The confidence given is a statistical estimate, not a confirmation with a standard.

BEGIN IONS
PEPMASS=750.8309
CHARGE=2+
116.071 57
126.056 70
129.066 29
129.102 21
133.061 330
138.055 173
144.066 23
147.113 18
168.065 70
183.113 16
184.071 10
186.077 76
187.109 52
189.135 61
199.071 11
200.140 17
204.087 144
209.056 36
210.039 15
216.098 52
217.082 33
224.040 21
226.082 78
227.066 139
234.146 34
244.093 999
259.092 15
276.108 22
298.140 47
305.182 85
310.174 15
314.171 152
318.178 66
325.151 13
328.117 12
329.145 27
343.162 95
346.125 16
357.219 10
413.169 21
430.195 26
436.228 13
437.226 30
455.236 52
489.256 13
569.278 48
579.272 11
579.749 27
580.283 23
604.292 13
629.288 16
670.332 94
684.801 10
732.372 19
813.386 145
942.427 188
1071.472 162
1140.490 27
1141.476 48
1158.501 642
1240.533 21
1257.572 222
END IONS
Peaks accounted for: b2 244.09 | y9 1158.50 | y10 1257.57 | y7 942.43 | y8 1071.47 | y6 813.39 | b2-NH3 227.07 | b3 343.16 | y5 670.33 | b2-H2O 226.08 | y2 318.18 | y1 189.14 | y3 455.24 | a2 216.10 | int(VS) 187.11 | y9-NH3 1141.48 | y4 569.28 | int(SE) 217.08 | y3-H2O 437.23 | y9-H2O 1140.49 | y9^2 579.75 | b4 430.20 | b4-NH3 413.17 | y10-NH3 1240.53 | y10^2 629.29 | int(SEE) 346.13 | int(EE) 259.09 | b3-H2O 325.15 | int(SE-H2O) 199.07 | y11-NH3^2 684.80
Proposed peptide: DQVSEEE(me)TNHER(me) (0.70); or DQVSEEE(me)TNHE(me)R (0.20)
Protein: Elongation factor Ts (tsf, P80700); Species: Bacillus subtilis; Precursor neutral mass: 1499.647 Da

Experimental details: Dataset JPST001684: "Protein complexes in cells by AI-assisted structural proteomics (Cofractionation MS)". Species of origin: Bacillus subtilis subsp. subtilis str. 168. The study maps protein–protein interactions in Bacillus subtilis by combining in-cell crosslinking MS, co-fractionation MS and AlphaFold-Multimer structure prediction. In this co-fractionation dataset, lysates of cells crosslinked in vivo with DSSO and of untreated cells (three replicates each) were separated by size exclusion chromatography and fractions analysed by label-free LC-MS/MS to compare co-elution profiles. Conditions of this sample: strain: 168. Digest: trypsin. The data come from Q Exactive.